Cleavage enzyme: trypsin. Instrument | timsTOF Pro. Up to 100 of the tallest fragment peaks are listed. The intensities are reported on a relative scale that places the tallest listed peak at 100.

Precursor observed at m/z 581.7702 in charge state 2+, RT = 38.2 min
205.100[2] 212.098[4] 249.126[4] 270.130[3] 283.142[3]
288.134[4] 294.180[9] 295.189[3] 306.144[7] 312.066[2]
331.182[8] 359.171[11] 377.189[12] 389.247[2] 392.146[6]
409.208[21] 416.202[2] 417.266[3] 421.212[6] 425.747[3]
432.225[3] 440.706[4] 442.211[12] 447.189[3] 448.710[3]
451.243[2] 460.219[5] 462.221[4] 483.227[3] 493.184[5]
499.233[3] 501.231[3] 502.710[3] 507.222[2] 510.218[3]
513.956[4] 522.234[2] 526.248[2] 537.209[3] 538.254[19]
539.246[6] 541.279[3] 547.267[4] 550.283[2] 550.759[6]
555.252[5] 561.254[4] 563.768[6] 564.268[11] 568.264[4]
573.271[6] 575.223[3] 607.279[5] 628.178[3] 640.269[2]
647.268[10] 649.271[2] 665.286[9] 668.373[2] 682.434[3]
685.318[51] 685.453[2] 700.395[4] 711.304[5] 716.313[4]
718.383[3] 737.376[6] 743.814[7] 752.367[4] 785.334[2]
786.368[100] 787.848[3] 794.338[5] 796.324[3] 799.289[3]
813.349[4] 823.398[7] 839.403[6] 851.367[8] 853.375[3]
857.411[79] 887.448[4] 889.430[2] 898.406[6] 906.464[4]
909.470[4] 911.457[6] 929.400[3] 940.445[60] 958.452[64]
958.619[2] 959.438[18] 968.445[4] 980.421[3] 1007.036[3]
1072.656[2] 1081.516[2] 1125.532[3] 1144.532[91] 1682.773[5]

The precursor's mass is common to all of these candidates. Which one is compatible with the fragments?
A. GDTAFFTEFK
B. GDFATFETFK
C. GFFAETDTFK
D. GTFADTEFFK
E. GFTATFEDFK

E (GFTATFEDFK).

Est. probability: 99%
Peak identities: 205.10 -> b(2), 249.13 -> internal-FT, 288.13 -> b(3)-H2O, 294.18 -> y(2), 306.14 -> b(3), 359.17 -> b(4)-H2O, 377.19 -> b(4), 392.15 -> internal-FED, 409.21 -> y(3), 421.21 -> internal-FTAT, 460.22 -> b(5)-H2O, 538.25 -> y(4), 573.27 -> parent-NH3^2, 607.28 -> b(6)-H2O, 685.32 -> y(5), 786.37 -> y(6), 839.40 -> y(7)-H2O, 851.37 -> b(8)-H2O, 857.41 -> y(7), 940.45 -> y(8)-H2O, 958.45 -> y(8)